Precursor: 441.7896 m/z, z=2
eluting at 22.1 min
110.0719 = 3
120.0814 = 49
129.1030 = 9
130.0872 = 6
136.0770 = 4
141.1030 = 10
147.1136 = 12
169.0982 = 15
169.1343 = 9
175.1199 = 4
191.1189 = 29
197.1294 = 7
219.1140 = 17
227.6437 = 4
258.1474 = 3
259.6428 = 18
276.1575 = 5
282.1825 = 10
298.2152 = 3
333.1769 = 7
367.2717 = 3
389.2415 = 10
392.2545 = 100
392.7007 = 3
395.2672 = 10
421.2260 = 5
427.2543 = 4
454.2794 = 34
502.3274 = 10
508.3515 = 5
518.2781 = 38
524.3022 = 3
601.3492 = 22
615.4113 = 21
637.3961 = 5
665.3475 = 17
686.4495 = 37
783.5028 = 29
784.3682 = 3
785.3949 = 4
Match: VPALILEK
ID confidence: 99%
PTMs: none
Formula: C42H75N9O11
Share of listed intensity explained: 54%
Neutral mass: 881.565 Da
Matched peaks:
m/z 147.11: y1+
m/z 276.16: y2+
m/z 389.24: y3+
m/z 502.33: y4+
m/z 615.41: y5+
m/z 686.45: y6+
m/z 783.50: y7+
m/z 392.25: y7++
m/z 197.13: b2+
m/z 129.10: y1-H2O+
m/z 130.09: y1-NH3+
m/z 258.15: y2-H2O+
m/z 169.13: a2+
m/z 141.10: int(PA-CO)
m/z 169.10: int(PA)
m/z 282.18: int(PAL)
m/z 298.22: int(ALI)
m/z 395.27: int(PALI)
m/z 508.35: int(PALIL)
m/z 637.40: int(PALILE)

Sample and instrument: The sample comes from Acididesulfobacillus acetoxydans. Digestion enzyme: trypsin. MS/MS on Orbitrap Exploris 480, fragmentation by HCD.